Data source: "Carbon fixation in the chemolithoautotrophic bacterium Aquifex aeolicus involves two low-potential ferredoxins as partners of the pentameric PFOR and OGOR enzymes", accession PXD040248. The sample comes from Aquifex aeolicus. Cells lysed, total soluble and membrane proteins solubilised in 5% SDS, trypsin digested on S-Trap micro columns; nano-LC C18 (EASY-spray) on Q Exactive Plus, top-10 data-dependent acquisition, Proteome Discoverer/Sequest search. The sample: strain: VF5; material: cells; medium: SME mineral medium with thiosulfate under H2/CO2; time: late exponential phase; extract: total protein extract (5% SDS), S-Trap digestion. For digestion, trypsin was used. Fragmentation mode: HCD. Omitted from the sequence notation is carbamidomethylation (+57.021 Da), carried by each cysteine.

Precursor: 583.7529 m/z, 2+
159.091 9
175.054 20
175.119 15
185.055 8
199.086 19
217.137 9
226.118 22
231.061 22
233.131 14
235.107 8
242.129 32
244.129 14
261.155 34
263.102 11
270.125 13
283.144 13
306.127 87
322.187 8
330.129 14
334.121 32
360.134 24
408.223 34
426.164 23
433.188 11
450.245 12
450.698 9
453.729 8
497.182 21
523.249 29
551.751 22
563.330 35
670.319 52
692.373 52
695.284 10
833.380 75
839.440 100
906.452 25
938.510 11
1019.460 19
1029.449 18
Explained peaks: 261.155 = y2; 408.223 = y3; 523.249 = y4; 670.319 = y5; 833.380 = y6; 1019.460 = y7; 334.121 = b2; 497.182 = b3; 244.129 = y2-NH3; 270.125 = b2-CH4SO; 433.188 = b3-CH4SO; 695.284 = b5-CH4SO; 306.127 = a2; 551.751 = precursor-CH4SO 2+; 235.107 = internal FD-CO; 263.102 = internal FD; 426.164 = internal YFD; 159.091 = immonium W
Suggested sequence: M(ox)WYFDFNK
Certainty: firm
Lower-ranked matches: nothing close
Mods: oxidation on M1; Calculated mass: 1165.4903 Da; Error: +0.8 ppm; Explained intensity: 51%; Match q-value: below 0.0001; Organism: Aquifex aeolicus; Residues the ladder does not order: N7-K8